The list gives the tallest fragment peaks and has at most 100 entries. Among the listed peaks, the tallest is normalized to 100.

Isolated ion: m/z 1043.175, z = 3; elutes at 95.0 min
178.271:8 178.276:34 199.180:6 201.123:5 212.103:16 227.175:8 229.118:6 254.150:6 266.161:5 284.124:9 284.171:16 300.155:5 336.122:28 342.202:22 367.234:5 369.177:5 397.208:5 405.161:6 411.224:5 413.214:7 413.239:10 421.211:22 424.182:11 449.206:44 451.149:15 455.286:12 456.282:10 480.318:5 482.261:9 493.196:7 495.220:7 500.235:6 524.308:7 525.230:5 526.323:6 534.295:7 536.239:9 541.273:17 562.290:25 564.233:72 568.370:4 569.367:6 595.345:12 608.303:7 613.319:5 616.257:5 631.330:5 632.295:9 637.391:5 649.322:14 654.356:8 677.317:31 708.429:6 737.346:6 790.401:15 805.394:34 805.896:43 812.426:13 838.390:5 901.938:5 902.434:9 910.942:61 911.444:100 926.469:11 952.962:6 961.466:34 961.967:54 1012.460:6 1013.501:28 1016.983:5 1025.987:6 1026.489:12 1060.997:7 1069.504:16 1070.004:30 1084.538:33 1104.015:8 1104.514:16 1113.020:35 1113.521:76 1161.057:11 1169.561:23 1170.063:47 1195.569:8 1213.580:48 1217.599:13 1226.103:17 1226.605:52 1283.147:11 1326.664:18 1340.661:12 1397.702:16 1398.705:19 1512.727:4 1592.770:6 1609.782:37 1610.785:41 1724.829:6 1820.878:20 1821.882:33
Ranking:
- AC(+47.98)ILDILLSSETPNPDAIEASNGTIQEHK	85%
Modified residues: trioxidation on C2
Molecular formula: C131H215N35O51S
Calculated monoisotopic mass: 3126.5027 Da
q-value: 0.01
Source protein: DNA replication regulator SLD3 (SLD3, P53135)
Protein positions: 350-378
Taxon: Saccharomyces cerevisiae
Peak labels:
- 199.180: int(IL-CO)
- 201.123: int(LS)
- 212.103: int(PN)
- 227.175: int(IL)
- 229.118: int(LD)
- 266.161: y2-H2O
- 284.124: int(PDA)
- 284.171: y2
- 300.155: int(DAI)
- 336.122: b3
- 342.202: int(ILD)
- 397.208: int(PDAI)
- 405.161: int(SSET)
- 413.214: y3
- 421.211: a4
- 424.182: int(PNPD)
- 449.206: b4
- 455.286: int(ILDI)
- 493.196: int(C(+47.98)ILD)
- 495.220: int(PNPDA)
- 536.239: a5
- 541.273: y4
- 564.233: b5
- 608.303: int(PNPDAI)
- 649.322: a6
- 654.356: y5
- 677.317: b6
- 790.401: b7
- 805.394: y15^2+
- 805.896: y15^2+ 13C
- 812.426: y7
- 901.938: y17-H2O^2+
- 902.434: y17-NH3^2+
- 910.942: y17^2+
- 911.444: y17^2+ 13C
- 926.469: y8
- 961.466: y18^2+
- 961.967: y18^2+ 13C
- 1013.501: y9
- 1016.983: y19-H2O^2+
- 1025.987: y19^2+
- 1026.489: y19^2+ 13C
- 1060.997: y20-NH3^2+
- 1069.504: y20^2+
- 1070.004: y20^2+ 13C
- 1084.538: y10
- 1104.015: y21-H2O^2+
- 1104.514: y21-NH3^2+
- 1113.020: y21^2+
- 1113.521: y21^2+ 13C
- 1161.057: y22-NH3^2+
- 1169.561: y22^2+
- 1170.063: y22^2+ 13C
- 1195.569: y11-H2O
- 1213.580: y11
- 1217.599: y23-NH3^2+
- 1226.103: y23^2+
- 1326.664: y12
- 1397.702: y13
- 1398.705: y13 13C
- 1512.727: y14
- 1609.782: y15
- 1610.785: y15 13C
- 1820.878: y17
- 1821.882: y17 13C

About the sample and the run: The biological material was derived from Saccharomyces cerevisiae. The sample: run type: fraction series; material: purified MCM2-7 double hexamer-Sld3/Sld7 protein complex; treatment: BS3 crosslinking; dose: 5 mM BS3; extract: tryptic peptides, size exclusion enriched crosslinked peptides; fraction: SEC fraction 7. Proteolysis: trypsin. MS/MS acquired on Orbitrap Fusion Lumos.